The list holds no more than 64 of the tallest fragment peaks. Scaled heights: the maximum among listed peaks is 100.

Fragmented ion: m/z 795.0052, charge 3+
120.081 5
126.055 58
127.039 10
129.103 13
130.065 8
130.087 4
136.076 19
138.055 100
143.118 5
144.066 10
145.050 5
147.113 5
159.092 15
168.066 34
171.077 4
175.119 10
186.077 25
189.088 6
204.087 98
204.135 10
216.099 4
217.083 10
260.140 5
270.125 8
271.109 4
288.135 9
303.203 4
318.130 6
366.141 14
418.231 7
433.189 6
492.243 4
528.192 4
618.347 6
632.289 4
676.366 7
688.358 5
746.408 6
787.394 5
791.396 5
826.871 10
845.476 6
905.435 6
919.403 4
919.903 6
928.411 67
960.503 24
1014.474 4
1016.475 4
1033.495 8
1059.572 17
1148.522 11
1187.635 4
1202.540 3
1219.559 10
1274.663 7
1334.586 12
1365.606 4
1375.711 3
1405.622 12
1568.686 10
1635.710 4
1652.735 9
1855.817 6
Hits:
- WTYADADQNDALN(HexNAc2Hex2)R (probable, 90%)
Formula: C98H147N23O46; Error: +2.8 ppm; Intensity explained: 56%; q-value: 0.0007; Observed mass: 2381.994 Da; Order not fixed by the main ion series: W1-T2, A4-D5, A6-N13
Matched peaks:
120.081 5 "?"
126.055 58 "?"
127.039 10 "?"
129.103 13 "?"
130.065 8 "?"
130.087 4 "?"
136.076 19 "immonium Y"
138.055 100 "oxonium HexNAc fragment"
143.118 5 "?"
144.066 10 "oxonium HexNAc fragment"
145.050 5 "?"
147.113 5 "?"
159.092 15 "immonium W"
168.066 34 "oxonium HexNAc-2H2O"
171.077 4 "?"
175.119 10 "y1"
186.077 25 "oxonium HexNAc-H2O"
189.088 6 "?"
204.087 98 "oxonium HexNAc"
204.135 10 "?"
216.099 4 "?"
217.083 10 "?"
260.140 5 "a2"
270.125 8 "b2-H2O"
271.109 4 "?"
288.135 9 "b2"
303.203 4 "?"
318.130 6 "?"
366.141 14 "oxonium HexHexNAc"
418.231 7 "?"
433.189 6 "b3-H2O"
492.243 4 "?"
528.192 4 "oxonium Hex2HexNAc"
618.347 6 "?"
632.289 4 "?"
676.366 7 "?"
688.358 5 "?"
746.408 6 "?"
787.394 5 "?"
791.396 5 "?"
826.871 10 "Y0^2"
845.476 6 "?"
905.435 6 "?"
919.403 4 "?"
919.903 6 "?"
928.411 67 "y8-NH3"
960.503 24 "?"
1014.474 4 "?"
1016.475 4 "y9"
1033.495 8 "?"
1059.572 17 "?"
1148.522 11 "?"
1187.635 4 "?"
1202.540 3 "y11"
1219.559 10 "?"
1274.663 7 "?"
1334.586 12 "?"
1365.606 4 "y12"
1375.711 3 "?"
1405.622 12 "?"
1568.686 10 "?"
1635.710 4 "?"
1652.735 9 "Y0"
1855.817 6 "Y1"

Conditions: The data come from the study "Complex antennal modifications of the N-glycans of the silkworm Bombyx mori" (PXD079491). Biological source: Bombyx mori. Conditions of this sample: extract: HILIC glycopeptide enrichment, trypsin in-solution digest. Protease for the digest: trypsin. Fragmentation: HCD; instrument: Q Exactive HF.